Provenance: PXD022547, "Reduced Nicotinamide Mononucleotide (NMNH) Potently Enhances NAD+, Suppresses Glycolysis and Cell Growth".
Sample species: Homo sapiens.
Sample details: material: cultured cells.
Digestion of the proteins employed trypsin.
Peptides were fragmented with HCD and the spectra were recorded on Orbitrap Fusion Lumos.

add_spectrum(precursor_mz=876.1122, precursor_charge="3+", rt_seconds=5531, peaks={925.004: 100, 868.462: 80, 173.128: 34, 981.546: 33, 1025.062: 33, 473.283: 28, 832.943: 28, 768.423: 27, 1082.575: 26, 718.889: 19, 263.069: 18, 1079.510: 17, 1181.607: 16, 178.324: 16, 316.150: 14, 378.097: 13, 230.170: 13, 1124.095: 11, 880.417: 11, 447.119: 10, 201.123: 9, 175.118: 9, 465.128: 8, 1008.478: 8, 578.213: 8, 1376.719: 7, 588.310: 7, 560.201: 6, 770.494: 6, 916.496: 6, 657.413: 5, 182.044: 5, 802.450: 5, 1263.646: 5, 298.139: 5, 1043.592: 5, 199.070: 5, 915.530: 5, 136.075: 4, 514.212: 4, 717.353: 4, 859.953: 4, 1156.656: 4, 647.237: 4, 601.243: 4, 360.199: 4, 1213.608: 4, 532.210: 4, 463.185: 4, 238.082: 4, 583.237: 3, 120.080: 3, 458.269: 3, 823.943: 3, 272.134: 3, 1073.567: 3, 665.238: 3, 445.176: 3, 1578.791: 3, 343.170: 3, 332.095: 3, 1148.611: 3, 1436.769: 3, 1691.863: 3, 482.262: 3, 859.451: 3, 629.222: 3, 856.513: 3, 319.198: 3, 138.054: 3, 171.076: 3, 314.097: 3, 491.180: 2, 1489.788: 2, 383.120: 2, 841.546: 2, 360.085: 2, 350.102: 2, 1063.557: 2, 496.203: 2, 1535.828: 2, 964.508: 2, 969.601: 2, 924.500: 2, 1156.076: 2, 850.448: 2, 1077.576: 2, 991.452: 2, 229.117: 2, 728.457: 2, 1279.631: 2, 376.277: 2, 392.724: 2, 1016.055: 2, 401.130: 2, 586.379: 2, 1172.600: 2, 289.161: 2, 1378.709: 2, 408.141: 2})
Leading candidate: SLDM[Oxidation]DSIIAEVK[TMT6plex]AQYEDIANR
Confidence: 99%
Chemical formula: C109[13C]4H185N28[15N]O40S; Precursor mass error: -0.4 ppm; Bonds covered: 19 of 20; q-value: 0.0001; Protein: Keratin, type II cytoskeletal 8 (KRT8, P05787); Position in protein: 253-273; Protein's organism: Homo sapiens; Precursor neutral mass: 2625.315 Da
Peak labels:
925.004  y14++
868.462  y13++
173.128  a2
981.546  y15++
1025.062  y16++
473.283  y4
832.943  y12++
768.423  y11++
1082.575  y17++
718.889  y10++
263.069  DM[Oxidation] internal
1079.510  y9
1181.607  y19-CH4SO++
316.150  b3
378.097  DM[Oxidation]D internal
230.170  cleaved tag
880.417  y7
201.123  b2
175.118  y1
465.128  DM[Oxidation]DS internal
1008.478  y8
578.213  b5
588.310  y5
560.201  b5-H2O
916.496  y14-NH3++
657.413  AEVK[TMT6plex] internal
298.139  b3-H2O
136.075  Y immonium
514.212  b5-CH4SO
717.353  y6
859.953  y13-NH3++
647.237  b6-H2O
601.243  b6-CH4SO
360.199  y3
1213.608  y19++
463.185  b4
823.943  y12-H2O++
272.134  y2-NH3
1073.567  y17-H2O++
665.238  b6
445.176  b4-H2O
343.170  y3-NH3
1436.769  y10
859.451  y13-H2O++
491.180  LDM[Oxidation]D internal
350.102  M[Oxidation]DS internal
1535.828  y11
991.452  y8-NH3
229.117  LD internal
1016.055  y16-H2O++
586.379  EVK[TMT6plex] internal
289.161  y2
408.141  YED internal